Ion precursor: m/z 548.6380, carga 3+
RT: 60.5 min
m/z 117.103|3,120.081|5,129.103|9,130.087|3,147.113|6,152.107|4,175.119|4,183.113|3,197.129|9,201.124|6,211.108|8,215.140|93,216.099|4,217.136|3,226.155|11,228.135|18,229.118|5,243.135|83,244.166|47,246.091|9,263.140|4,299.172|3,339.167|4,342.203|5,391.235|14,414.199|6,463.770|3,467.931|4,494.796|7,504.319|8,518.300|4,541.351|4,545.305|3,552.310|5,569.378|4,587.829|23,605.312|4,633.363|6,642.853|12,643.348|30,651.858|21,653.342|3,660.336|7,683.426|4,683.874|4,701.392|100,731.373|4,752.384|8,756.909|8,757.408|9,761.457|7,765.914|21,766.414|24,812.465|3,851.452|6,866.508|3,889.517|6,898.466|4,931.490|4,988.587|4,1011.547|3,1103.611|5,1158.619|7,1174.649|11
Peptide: LEVQADVQKEIFPK (firm)
Modifications: none; Theoretical neutral mass: 1642.8930 Da; Error: -0.5 ppm; Share of listed intensity explained: 84%; Bond coverage: 13 of 13; Protein's organism: Homo sapiens; Neutral mass: 1642.892 Da; Residues the ladder does not order: none
Peak annotations:
120.081  Imm-F
129.103  y1-H2O
130.087  y1-NH3
147.113  y1
201.124  EV-CO internal
211.108  EV-H2O internal
215.140  a2
226.155  y2-H2O
228.135  VQ internal
229.118  EV internal
243.135  b2
244.166  y2
299.172  VQA internal
342.203  b3
391.235  y3
414.199  VQAD internal
467.931  y12+++
494.796  y8++
504.319  y4
518.300  KEIF internal
552.310  y9++
587.829  y10++
633.363  y5
642.853  y11-H2O++
643.348  y11-NH3++
651.858  y11++
701.392  y12++
756.909  y13-H2O++
757.408  y13-H2O++ iso1
761.457  y6
765.914  y13++
766.414  y13++ iso1
889.517  y7
988.587  y8
1011.547  b9
1103.611  y9
1174.649  y10

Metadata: The sample was taken from Homo sapiens. The protease here was trypsin. Fragmentation by HCD.